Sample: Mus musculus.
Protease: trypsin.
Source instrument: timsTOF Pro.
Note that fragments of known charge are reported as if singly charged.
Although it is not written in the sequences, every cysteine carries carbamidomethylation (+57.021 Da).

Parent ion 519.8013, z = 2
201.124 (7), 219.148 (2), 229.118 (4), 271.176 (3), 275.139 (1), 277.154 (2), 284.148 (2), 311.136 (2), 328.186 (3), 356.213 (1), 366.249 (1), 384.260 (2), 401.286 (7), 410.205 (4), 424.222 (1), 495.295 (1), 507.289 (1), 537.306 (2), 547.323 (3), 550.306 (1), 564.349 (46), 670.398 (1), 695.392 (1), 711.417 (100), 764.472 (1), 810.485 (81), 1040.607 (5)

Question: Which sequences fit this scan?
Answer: DIVFYLLR
Assignment confidence: 99%

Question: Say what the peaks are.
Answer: 201.12 (a(2)); 229.12 (b(2)); 271.18 (y(2)-NH3); 277.15 (YL internal); 311.14 (FY internal); 328.19 (b(3)); 356.21 (y(5) 2+); 384.26 (y(3)-NH3); 401.29 (y(3)); 410.21 (VFY internal); 424.22 (FYL internal); 537.31 (FYLL internal); 547.32 (y(4)-NH3); 564.35 (y(4)); 711.42 (y(5)); 810.49 (y(6))

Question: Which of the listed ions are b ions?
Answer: b2 and b3.

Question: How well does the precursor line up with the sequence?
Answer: Calculated m/z: 519.8028; error: -2.8 ppm.

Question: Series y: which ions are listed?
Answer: y3, y4, y5 and y6.